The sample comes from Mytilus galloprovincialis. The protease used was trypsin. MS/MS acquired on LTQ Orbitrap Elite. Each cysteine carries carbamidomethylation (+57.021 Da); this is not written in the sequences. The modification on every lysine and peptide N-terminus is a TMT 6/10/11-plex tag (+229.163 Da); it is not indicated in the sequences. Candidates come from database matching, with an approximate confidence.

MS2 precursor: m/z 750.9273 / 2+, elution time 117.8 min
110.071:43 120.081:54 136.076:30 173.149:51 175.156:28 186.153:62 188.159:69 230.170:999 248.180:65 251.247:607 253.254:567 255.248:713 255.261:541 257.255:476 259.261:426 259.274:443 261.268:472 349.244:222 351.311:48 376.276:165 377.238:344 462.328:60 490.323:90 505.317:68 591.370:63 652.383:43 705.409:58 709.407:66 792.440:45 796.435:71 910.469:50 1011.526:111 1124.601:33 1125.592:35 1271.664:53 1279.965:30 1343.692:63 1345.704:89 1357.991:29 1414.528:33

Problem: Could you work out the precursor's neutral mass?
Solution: A neutral mass of 1499.840 Da follows from (m/z − 1.00728) × 2.

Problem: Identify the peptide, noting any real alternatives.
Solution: FITNSGFEK (prob. 0.99)

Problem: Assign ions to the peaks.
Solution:
m/z 376.276: y1
m/z 505.317: y2
m/z 652.383: y3
m/z 709.407: y4
m/z 796.435: y5
m/z 910.469: y6
m/z 1011.526: y7
m/z 1124.601: y8
m/z 377.238: b1
m/z 490.323: b2
m/z 591.370: b3
m/z 705.409: b4
m/z 792.440: b5
m/z 1125.592: b8
m/z 349.244: a1
m/z 462.328: a2
m/z 120.081: imm F
m/z 230.170: tag ion